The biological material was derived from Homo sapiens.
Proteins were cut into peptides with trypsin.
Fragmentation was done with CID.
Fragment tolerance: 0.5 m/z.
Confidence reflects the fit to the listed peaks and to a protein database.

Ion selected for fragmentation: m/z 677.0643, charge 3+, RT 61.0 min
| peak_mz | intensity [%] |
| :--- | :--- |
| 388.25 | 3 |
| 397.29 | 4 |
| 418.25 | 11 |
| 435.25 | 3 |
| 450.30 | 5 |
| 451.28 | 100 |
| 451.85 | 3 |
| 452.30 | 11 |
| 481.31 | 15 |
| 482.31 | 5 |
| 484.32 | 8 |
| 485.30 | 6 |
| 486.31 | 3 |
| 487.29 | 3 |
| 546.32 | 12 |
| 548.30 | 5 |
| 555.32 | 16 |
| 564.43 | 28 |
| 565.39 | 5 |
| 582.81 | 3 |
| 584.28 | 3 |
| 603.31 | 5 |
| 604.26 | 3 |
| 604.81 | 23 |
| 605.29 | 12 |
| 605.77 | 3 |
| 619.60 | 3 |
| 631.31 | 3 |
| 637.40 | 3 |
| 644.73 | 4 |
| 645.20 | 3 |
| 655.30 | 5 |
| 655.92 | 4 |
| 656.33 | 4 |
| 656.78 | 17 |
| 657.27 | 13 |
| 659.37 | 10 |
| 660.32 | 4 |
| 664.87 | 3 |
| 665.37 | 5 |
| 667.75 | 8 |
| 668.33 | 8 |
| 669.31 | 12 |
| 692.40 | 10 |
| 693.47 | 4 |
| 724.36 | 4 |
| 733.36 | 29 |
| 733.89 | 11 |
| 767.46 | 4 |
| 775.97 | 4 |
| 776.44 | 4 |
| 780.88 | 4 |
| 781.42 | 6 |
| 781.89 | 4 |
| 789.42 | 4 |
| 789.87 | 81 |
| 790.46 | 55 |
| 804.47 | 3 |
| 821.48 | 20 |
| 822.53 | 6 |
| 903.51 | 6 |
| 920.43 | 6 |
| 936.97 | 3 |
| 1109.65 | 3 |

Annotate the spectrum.
451.28: y1, 484.32: b5++, 546.32: b2 or y2-H2O, 555.32: b7++, 564.43: y2, 565.39: y2 isotope, 604.81: b8++, 692.40: y3, 693.47: y3 isotope, 733.36: b10++ or y10-H2O++, 789.87: b11++, 804.47: y4-NH3, 821.48: y4, 822.53: y4 isotope, 903.51: y5-NH3, 1109.65: b7

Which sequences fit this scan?
LK(+304.21)EYEAAVEQLK(+304.21)
Estimated confidence: very strong
Close rivals: nothing close

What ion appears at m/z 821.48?
The peak at m/z 821.48 is the ion y4, which here means the last 4 residues (EQLK), charge 1+.

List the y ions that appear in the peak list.
y1, y2, y3 and y4.